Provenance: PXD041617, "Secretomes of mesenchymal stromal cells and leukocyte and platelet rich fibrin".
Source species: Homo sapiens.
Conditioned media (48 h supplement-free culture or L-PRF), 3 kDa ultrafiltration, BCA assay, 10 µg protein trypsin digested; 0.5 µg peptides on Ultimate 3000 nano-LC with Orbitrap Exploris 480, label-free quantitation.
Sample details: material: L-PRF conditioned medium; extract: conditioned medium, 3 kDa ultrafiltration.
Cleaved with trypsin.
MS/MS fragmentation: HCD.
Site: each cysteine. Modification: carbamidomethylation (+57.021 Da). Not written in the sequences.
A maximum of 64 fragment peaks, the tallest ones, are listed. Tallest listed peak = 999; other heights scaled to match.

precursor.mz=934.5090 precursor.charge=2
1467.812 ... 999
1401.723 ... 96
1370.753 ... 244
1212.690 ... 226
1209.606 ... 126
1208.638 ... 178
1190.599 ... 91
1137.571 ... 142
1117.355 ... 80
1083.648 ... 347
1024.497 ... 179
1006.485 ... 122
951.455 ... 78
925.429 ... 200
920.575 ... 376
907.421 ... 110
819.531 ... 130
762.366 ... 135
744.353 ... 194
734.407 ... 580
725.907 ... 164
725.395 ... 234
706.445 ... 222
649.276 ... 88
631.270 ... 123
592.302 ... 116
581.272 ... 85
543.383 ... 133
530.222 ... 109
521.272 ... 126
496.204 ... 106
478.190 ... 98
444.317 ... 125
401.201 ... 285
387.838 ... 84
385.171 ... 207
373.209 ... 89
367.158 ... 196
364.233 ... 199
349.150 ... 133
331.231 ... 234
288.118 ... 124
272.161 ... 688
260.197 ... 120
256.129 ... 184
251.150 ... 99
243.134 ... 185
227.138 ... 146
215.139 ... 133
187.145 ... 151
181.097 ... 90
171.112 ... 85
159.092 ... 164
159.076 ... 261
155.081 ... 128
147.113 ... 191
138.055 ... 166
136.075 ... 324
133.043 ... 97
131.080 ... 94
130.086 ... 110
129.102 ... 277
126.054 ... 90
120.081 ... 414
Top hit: TGLEPGTEYTIYVIALK
Probability: 99%
Modifications: none; Calculated monoisotopic mass: 1866.9979 Da; Precursor error: +3.0 ppm; Backbone bonds with an ion: 14 of 16; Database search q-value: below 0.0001; From protein: Fibronectin (FN1, P02751); Protein positions: 2052-2068; Precursor neutral mass: 1867.003 Da; Specificity: one end was not made by the enzyme; Order taken from the database: T1-G2, G6-T7
Peak annotations:
y13: 1467.812
b3: 272.161
y13(2+): 734.407
y8: 920.575
y9: 1083.648
immonium Y: 136.075
b4: 401.201
y1-H2O: 129.102
b2: 159.076
y12: 1370.753
y3: 331.231
y13-H2O(2+): 725.395
y10: 1212.690
y6: 706.445
EPGT internal: 385.171
y1: 147.113
LE internal: 243.134
PGT internal: 256.129
y13-NH3(2+): 725.907
TI-CO internal: 187.145
y5: 543.383
TI internal: 215.139
y7: 819.531
PG internal: 155.081
y4: 444.317
GTE internal: 288.118
y2: 260.197
y1-NH3: 130.086
a2: 131.080
a4: 373.209
GL internal: 171.112